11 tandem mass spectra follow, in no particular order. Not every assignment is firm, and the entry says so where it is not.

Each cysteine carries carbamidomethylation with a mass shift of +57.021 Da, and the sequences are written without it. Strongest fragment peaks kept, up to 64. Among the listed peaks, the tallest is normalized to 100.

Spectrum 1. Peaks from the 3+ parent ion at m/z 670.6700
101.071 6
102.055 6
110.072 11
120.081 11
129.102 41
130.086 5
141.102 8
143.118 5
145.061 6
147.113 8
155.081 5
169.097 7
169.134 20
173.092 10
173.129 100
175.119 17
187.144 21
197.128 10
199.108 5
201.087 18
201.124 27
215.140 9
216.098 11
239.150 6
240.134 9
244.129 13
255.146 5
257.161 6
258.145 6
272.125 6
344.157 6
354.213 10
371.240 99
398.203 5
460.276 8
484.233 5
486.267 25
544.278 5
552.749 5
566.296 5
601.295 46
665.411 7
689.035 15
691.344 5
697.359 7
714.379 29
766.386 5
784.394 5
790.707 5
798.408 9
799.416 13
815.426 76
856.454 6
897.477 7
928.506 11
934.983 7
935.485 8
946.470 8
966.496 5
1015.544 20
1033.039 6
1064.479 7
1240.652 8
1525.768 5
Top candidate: SISQQKS(+79.97)GVSITIDDPVR (85%) or SIS(+79.97)QQKSGVSITIDDPVR (10%)
Too few site-determining ions to place the modification firmly.
Modified residues: phosphorylation on S7; Monoisotopic mass: 2008.9831 Da; Share of listed intensity explained: 68%; Protein match: Apoptotic chromatin condensation inducer in the nucleus (ACIN1, Q9UKV3); Observed mass: 2008.988 Da; Order not shown by the fragments: S1-I2, S3-Q5, K6-V9, P16-V17
Peak assignments under the best match:
173.129	a2
371.240	y3
815.426	y7
601.295	y5
714.379	y6
201.124	b2
486.267	y4
187.144	internal-IT-CO
169.134	internal-PV-CO
1015.544	y9
175.119	y1
244.129	internal-GVS
216.098	internal-SQ
928.506	y8
197.128	internal-PV
354.213	y3-NH3
798.408	b8-H3PO4
215.140	internal-IT
1240.652	y12-H3PO4
1064.479	b10-H2O
697.359	y6-NH3
897.477	b9-H3PO4
101.071	imm Q
257.161	y2-NH3
856.454	y16-H3PO4++
344.157	internal-SQQ
544.278	b5
398.203	b4-H2O

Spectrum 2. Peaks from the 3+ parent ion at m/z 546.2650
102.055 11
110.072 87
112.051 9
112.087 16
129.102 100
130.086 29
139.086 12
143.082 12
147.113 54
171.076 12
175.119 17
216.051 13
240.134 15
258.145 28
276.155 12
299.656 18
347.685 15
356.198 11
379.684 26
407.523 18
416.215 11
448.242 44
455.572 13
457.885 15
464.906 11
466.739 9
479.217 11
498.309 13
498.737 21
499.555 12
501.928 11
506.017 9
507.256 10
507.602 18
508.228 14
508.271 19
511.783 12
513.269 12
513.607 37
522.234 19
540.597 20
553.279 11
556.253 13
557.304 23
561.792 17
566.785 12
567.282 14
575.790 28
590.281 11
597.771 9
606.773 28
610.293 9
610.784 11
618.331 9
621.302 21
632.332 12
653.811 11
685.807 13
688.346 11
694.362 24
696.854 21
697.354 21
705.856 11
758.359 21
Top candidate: ESRRS(+79.97)LTNSHLEK (60%) or ES(+79.97)RRSLTNSHLEK (30%)
Too few site-determining ions to place the modification firmly.
Protein match: Sodium-coupled neutral amino acid symporter 1 (SLC38A1, Q9H2H9); Observed mass: 1635.773 Da
Peak assignments under the best match:
129.102	y1-H2O
110.072	imm H
147.113	y1
513.607	parent-H3PO4+++
130.086	y1-NH3
258.145	y2-H2O
575.790	b10-H3PO4++
697.354	b12-H3PO4++ 13C
696.854	b12-H3PO4++
540.597	parent-NH3+++
508.271	y4-H2O
299.656	b5-H3PO4++
112.087	imm R-NH3
556.253	b9++
276.155	y2
632.332	b11-H3PO4++
102.055	a1
356.198	b6-H3PO4++
416.215	internal-LTNS
507.256	b9-H3PO4++

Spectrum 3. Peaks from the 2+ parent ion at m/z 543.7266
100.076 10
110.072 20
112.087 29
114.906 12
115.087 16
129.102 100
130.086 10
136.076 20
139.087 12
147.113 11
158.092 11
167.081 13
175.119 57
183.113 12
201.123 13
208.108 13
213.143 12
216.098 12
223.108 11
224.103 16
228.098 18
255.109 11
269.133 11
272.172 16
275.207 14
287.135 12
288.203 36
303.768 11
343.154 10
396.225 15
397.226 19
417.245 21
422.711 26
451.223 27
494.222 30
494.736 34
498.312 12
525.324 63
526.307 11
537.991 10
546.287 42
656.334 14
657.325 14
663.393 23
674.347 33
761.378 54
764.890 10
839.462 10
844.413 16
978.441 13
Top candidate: SGT(+79.97)SQEELR (95%)
Modified residues: phosphorylation on T3; Monoisotopic mass: 1085.4390 Da; Share of listed intensity explained: 41%; Protein match: Kinesin-like protein KIF1A (KIF1A, Q12756); Observed mass: 1085.439 Da; Order not shown by the fragments: S1-T3
Peak assignments:
175.119	y1
761.378	y6
546.287	y4
288.203	y2
494.736	parent-H3PO4++
674.347	y5
112.087	imm R-NH3
451.223	y8-H3PO4++
422.711	y7-H3PO4++
417.245	y3
228.098	b3-H3PO4
844.413	y7-H3PO4
657.325	y5-NH3
656.334	y5-H2O
158.092	y1-NH3

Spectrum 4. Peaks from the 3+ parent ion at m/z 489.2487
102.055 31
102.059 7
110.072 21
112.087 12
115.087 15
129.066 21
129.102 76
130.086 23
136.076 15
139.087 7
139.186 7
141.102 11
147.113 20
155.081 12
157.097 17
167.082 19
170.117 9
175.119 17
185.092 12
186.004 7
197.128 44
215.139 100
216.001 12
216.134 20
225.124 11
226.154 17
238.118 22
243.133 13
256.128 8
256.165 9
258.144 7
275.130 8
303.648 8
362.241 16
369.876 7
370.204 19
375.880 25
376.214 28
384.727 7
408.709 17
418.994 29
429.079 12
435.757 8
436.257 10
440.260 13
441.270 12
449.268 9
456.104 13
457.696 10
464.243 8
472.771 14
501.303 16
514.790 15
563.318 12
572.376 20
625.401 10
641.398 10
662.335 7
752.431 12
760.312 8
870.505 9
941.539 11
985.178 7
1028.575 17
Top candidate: EIPSATQS(+79.97)PISKK (90%) or EIPSAT(+79.97)QSPISKK (5%)
Too few site-determining ions to place the modification firmly.
Modified residues: phosphorylation on S8; Monoisotopic mass: 1464.7225 Da; Share of listed intensity explained: 40%; Protein match: Myb-binding protein 1A (MYBBP1A, Q9BQG0); Observed mass: 1464.724 Da; Order not shown by the fragments: E1-I2, P3-S8, P9-I10, S11-K12
Peak assignments under the best match:
215.139	a2
129.102	y1-H2O
102.055	a1
130.086	y1-NH3
238.118	internal-PSA-H2O
572.376	y5
147.113	y1
1028.575	y10-H3PO4
362.241	y3
514.790	y10-H3PO4++
243.133	b2
563.318	y11-H3PO4++
225.124	b2-H2O
941.539	y9-H3PO4
641.398	y6-H3PO4
870.505	y8-H3PO4
435.757	y8-H3PO4++
256.128	internal-PSA

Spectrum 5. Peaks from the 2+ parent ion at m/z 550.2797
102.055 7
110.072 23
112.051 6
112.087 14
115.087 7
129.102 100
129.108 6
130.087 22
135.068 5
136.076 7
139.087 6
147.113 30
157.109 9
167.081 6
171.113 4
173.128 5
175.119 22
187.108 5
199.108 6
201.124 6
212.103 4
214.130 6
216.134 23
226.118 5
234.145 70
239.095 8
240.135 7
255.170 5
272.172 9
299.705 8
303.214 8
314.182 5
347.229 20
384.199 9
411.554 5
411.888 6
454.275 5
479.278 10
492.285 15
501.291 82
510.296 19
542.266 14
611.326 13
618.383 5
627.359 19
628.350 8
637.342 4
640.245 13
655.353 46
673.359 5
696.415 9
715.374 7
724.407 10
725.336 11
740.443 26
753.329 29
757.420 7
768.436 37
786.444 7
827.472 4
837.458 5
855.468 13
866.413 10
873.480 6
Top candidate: RGTS(+79.97)TGIISK (50%) or RGT(+79.97)STGIISK (45%)
Too few site-determining ions to place the modification firmly.
Protein match: Serine/threonine-protein kinase MARK1 (MARK1, Q9P0L2); Observed mass: 1098.545 Da
Peak assignments under the best match:
129.102	y1-H2O
501.291	parent-H3PO4++
234.145	y2
655.353	b7-H3PO4
768.436	b8-H3PO4
147.113	y1
753.329	b7
216.134	y2-H2O
130.087	y1-NH3
347.229	y3
542.266	b6-H3PO4
112.087	imm R-NH3
855.468	b9-H3PO4
640.245	b6
725.336	a7
866.413	b8
384.199	b4-H3PO4
201.124	internal-IS
214.130	b2
618.383	y6
173.128	internal-IS-CO
171.113	internal-GI

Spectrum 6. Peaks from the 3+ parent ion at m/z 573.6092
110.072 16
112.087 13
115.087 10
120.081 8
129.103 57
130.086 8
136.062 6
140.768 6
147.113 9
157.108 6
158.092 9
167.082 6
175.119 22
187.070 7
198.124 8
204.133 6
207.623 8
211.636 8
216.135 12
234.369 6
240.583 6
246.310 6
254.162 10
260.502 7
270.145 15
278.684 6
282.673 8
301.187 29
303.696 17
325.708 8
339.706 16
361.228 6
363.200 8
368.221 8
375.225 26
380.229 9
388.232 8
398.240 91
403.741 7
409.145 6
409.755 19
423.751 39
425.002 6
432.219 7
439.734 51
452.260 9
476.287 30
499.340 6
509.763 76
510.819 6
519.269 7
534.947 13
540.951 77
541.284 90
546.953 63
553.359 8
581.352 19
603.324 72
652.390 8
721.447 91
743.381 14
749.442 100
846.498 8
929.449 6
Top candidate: none found
Observed mass: 1717.806 Da

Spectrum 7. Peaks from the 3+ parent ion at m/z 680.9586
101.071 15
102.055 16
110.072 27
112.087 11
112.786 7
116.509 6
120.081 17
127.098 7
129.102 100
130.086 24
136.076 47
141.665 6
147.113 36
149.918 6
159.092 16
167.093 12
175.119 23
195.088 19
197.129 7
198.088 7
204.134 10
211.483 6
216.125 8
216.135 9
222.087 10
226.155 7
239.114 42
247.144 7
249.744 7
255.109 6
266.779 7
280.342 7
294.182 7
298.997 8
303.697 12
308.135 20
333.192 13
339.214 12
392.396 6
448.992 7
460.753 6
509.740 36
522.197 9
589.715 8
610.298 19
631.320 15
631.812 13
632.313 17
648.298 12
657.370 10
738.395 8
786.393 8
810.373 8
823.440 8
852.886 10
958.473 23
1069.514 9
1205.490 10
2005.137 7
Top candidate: no reliable match
Observed mass: 2039.854 Da

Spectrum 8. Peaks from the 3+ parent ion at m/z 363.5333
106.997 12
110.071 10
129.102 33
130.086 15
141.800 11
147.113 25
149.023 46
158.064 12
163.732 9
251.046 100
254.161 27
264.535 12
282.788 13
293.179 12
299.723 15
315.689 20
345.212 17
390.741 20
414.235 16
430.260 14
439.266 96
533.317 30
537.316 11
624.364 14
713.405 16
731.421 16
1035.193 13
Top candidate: IPRPLS(+79.97)PTK (65%) or LPRPLS(+79.97)PTK (35%)
These differ only by I and L, which have the same mass.
Observed mass: 1087.578 Da
Peak assignments under the best match:
439.266	y8-H3PO4++
129.102	y1-H2O
147.113	y1
390.741	y7-H3PO4++
345.212	y3
414.235	y4-H3PO4
130.086	y1-NH3
624.364	y6-H3PO4

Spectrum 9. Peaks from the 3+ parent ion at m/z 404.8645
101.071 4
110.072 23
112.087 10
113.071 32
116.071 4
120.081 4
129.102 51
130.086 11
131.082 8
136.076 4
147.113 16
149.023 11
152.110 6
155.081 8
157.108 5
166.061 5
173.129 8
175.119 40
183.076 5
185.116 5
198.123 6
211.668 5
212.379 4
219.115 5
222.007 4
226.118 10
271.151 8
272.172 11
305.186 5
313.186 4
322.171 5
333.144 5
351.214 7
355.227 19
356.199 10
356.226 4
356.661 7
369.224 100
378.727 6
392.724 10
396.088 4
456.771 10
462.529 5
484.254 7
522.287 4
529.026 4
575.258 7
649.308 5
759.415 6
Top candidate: ASS(+79.97)KFKDPPR (55%) or AS(+79.97)SKFKDPPR (45%)
Too few site-determining ions to place the modification firmly.
Protein match: Signal-induced proliferation-associated 1-like protein 2 (SIPA1L2, Q9P2F8); Observed mass: 1211.572 Da
Peak assignments under the best match:
369.224	y3
175.119	y1
272.172	y2
112.087	imm R-NH3
131.082	a2
351.214	y3-H2O
356.661	b6-NH3++
484.254	y4
759.415	y6
157.108	y1-H2O
185.116	y3++
522.287	y9-H3PO4++
120.081	imm F

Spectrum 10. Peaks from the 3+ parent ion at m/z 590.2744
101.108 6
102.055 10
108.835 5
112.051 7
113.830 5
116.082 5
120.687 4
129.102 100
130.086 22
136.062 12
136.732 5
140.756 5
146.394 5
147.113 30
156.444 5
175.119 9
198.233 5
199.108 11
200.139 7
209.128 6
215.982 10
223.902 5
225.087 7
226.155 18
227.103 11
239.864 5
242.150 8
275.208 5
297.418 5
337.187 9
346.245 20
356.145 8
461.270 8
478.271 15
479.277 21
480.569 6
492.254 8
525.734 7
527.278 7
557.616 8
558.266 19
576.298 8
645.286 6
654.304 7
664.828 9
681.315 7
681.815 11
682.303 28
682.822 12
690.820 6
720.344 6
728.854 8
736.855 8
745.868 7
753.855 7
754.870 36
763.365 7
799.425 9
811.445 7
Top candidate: unidentified
Observed mass: 1767.801 Da

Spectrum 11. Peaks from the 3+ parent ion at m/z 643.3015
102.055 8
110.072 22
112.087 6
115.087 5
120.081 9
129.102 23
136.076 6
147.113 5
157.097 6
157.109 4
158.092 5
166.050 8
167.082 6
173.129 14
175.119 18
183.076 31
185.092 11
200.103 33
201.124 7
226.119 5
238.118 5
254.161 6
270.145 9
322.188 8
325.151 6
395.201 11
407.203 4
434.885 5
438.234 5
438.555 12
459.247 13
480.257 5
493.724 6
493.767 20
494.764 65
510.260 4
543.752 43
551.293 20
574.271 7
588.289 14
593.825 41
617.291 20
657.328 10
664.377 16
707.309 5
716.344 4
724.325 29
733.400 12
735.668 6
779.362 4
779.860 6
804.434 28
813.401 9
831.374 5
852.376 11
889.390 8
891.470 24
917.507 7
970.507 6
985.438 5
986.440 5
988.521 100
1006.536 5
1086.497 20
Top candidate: no confident match
Observed mass: 1926.883 Da

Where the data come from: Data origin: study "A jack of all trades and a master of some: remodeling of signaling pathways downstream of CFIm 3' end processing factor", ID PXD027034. The sample was taken from Homo sapiens. Acquisition was done on Q Exactive HF.